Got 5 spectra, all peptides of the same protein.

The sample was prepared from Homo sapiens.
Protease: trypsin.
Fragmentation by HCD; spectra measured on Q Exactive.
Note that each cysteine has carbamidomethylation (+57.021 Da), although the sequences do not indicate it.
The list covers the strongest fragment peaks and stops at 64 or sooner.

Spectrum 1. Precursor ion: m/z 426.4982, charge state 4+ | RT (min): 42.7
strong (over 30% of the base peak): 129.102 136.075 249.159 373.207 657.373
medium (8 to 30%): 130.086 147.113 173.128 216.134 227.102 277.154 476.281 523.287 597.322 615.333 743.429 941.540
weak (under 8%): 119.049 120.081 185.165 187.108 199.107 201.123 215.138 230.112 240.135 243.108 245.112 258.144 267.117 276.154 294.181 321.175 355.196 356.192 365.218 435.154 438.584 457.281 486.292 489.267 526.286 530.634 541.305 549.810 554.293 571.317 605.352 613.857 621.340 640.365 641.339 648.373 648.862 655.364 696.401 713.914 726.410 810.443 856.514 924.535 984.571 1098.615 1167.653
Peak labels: y(1)-H2O at 129.102, y(1)-NH3 at 130.086, Imm-Y at 136.075, y(1) at 147.113, internal-LS-CO at 173.128, y(3)^2 at 187.108, internal-PE-CO at 199.107, internal-LS at 201.123, internal-SK at 216.134, internal-PE at 227.102, internal-NQ at 243.108, a(2) at 249.159, y(2)-H2O at 258.144, y(2) at 276.154, b(2) at 277.154, b(5)-H2O^2 at 294.181, y(3)-H2O at 355.196, internal-NQL at 356.192, y(3) at 373.207, y(11)^3 at 438.584, y(12)^3 at 476.281, y(4) at 486.292, y(13)^3 at 530.634, y(9)^2 at 549.810, y(5)-H2O at 597.322, y(10)^2 at 613.857, y(5) at 615.333, y(11)-H2O^2 at 648.373, y(11)-NH3^2 at 648.862, y(11)^2 at 657.373, y(12)^2 at 713.914, y(6) at 743.429, y(7) at 856.514, y(8) at 984.571, y(9) at 1098.615
Candidate: LYLSKNQLKELPEK
Reliability: 0.99

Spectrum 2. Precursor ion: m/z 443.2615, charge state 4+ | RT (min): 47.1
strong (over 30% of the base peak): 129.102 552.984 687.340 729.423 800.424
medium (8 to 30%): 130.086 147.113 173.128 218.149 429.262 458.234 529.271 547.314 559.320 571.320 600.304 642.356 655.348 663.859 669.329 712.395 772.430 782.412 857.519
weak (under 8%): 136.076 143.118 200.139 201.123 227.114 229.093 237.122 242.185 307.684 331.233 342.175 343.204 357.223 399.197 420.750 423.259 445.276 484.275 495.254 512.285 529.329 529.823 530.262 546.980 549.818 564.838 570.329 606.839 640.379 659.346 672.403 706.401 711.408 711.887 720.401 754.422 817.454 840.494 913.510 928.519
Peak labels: y(1)-H2O at 129.102, y(1)-NH3 at 130.086, y(1) at 147.113, a(2) at 173.128, y(2)-H2O at 200.139, b(2) at 201.123, y(2) at 218.149, internal-NN at 229.093, internal-LK at 242.185, y(3) at 331.233, internal-LNN at 342.175, b(3) at 357.223, internal-GLNN at 399.197, y(8)-NH3^2 at 420.750, y(8)^2 at 429.262, y(4) at 445.276, internal-SRVD at 458.234, b(11)^2 at 549.818, y(16)^3 at 552.984, y(5) at 559.320, y(11)^2 at 564.838, b(5) at 571.320, b(6) at 642.356, y(6) at 672.403, b(14)-NH3^2 at 711.887, y(7)-NH3 at 712.395, b(14)^2 at 720.401, y(7) at 729.423, a(8) at 772.430, b(8)-H2O at 782.412, b(8) at 800.424, y(8)-NH3 at 840.494, y(8) at 857.519, b(9) at 913.510
Candidate: ISRVDAASLKGLNNLAK
Reliability: 0.99

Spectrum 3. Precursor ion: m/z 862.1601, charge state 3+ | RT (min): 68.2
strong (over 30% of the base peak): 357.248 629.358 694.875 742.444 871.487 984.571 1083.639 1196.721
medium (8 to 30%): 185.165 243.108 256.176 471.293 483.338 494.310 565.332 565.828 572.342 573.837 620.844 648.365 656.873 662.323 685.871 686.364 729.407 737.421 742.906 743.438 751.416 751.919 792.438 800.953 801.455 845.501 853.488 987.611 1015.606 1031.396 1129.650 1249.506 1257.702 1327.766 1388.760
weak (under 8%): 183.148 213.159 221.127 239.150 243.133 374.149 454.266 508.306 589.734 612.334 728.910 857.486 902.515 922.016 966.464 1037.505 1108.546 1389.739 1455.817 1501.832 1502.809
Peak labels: internal-IV-CO at 185.165, internal-IV at 213.159, b(2)-NH3 at 239.150, internal-NQ at 243.108, internal-IE at 243.133, b(2) at 256.176, y(3) at 357.248, internal-NQM at 374.149, y(4)-NH3 at 454.266, y(4) at 471.293, b(4) at 483.338, b(9)^2 at 508.306, b(10)^2 at 565.332, y(5) at 572.342, y(6)-NH3 at 612.334, b(11)-NH3^2 at 620.844, y(6) at 629.358, b(12)-H2O^2 at 685.871, b(12)-NH3^2 at 686.364, b(12)^2 at 694.875, y(7) at 742.444, b(13)-NH3^2 at 742.906, b(13)^2 at 751.416, b(13)^2 iso1 at 751.919, b(14)-NH3^2 at 792.438, b(14)^2 at 800.953, b(14)^2 iso1 at 801.455, b(7) at 845.501, y(8)-H2O at 853.488, b(15)^2 at 857.486, y(8) at 871.487, b(8) at 902.515, b(16)^2 at 922.016, y(9) at 984.571, a(9) at 987.611, b(9) at 1015.606, y(10) at 1083.639, b(10) at 1129.650, y(11) at 1196.721, b(11) at 1257.702, y(12) at 1327.766, b(12) at 1388.760, y(13) at 1455.817, b(13) at 1501.832
Candidate: VRKVTFNGLNQMIVIELGTNPLK
Reliability: 0.99

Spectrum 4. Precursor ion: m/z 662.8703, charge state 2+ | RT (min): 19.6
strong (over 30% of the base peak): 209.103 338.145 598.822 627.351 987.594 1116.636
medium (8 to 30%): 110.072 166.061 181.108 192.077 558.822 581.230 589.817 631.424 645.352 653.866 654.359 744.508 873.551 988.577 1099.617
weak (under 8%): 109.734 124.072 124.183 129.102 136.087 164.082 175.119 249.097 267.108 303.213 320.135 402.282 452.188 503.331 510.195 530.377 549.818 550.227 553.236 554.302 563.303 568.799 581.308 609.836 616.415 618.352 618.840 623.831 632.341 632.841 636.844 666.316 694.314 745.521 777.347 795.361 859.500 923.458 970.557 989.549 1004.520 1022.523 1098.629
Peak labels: Imm-H at 110.072, y(1)-H2O at 129.102, a(2) at 181.108, b(2) at 209.103, internal-HE-H2O at 249.097, internal-HE at 267.108, y(2) at 303.213, b(3)-H2O at 320.135, b(3) at 338.145, y(3) at 402.282, b(4) at 452.188, internal-HENE at 510.195, y(4) at 530.377, y(9)-H2O^2 at 549.818, a(5) at 553.236, y(9)^2 at 558.822, b(5) at 581.230, b(10)-NH3^2 at 581.308, b(10)^2 at 589.817, y(10)-H2O^2 at 618.352, y(10)-NH3^2 at 618.840, y(10)^2 at 627.351, y(5) at 631.424, p-H2O^2 at 653.866, p-NH3^2 at 654.359, a(6) at 666.316, b(6) at 694.314, y(6) at 744.508, b(7)-H2O at 777.347, b(7) at 795.361, y(7) at 873.551, b(8) at 923.458, y(8) at 987.594, b(9)-H2O at 1004.520, b(9) at 1022.523, y(9)-H2O at 1098.629, y(9)-NH3 at 1099.617, y(9) at 1116.636
Candidate: AHENEITKVRK
Reliability: 0.99

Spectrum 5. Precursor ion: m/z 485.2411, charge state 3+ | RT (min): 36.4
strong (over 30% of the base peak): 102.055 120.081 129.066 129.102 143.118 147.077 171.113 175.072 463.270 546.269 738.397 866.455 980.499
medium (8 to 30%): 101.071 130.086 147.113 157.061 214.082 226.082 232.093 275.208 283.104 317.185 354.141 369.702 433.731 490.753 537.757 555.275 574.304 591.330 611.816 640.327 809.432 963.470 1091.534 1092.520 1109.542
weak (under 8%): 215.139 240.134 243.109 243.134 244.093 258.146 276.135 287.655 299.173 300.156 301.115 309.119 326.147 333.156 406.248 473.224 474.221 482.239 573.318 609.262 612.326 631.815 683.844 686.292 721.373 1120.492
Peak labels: Imm-Q at 101.071, Imm-E at 102.055, Imm-F at 120.081, internal-GA at 129.066, y(1)-H2O at 129.102, y(1)-NH3 at 130.086, internal-GI-CO at 143.118, a(2) at 147.077, y(1) at 147.113, b(2)-H2O at 157.061, internal-GI at 171.113, b(2) at 175.072, b(3)-H2O at 214.082, internal-IE-CO at 215.139, internal-EN-H2O at 226.082, b(3) at 232.093, internal-SGI-H2O at 240.134, internal-NGA at 243.109, internal-IE at 243.134, internal-EN at 244.093, internal-SGI at 258.146, y(2) at 275.208, internal-FQ at 276.135, internal-ENG-H2O at 283.104, y(5)-NH3^2 at 287.655, internal-GIE at 300.156, internal-ENG at 301.115, internal-FQG at 333.156, y(6)^2 at 369.702, y(3) at 406.248, y(8)^2 at 433.731, y(4) at 463.270, b(5) at 474.221, y(9)-NH3^2 at 482.239, y(9)^2 at 490.753, y(10)-H2O^2 at 546.269, y(10)^2 at 555.275, y(5)-NH3 at 574.304, y(5) at 591.330, y(11)^2 at 611.816, y(12)-NH3^2 at 631.815, y(12)^2 at 640.327, y(13)^2 at 683.844, y(6)-NH3 at 721.373, y(6) at 738.397, y(7) at 809.432, y(8) at 866.455, y(9)-NH3 at 963.470, y(9) at 980.499, y(10)-H2O at 1091.534, y(10)-NH3 at 1092.520, y(10) at 1109.542
Candidate: SSGIENGAFQGMKK
Reliability: 0.99

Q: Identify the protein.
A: Decorin (DCN, P07585).

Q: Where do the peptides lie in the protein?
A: LYLSKNQLKELPEK (134-147), AHENEITKVRK (157-167), VRKVTFNGLNQMIVIELGTNPLK (165-187), SSGIENGAFQGMKK (188-201), ISRVDAASLKGLNNLAK (233-249).

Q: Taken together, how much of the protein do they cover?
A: 76 of 359 residues (21%).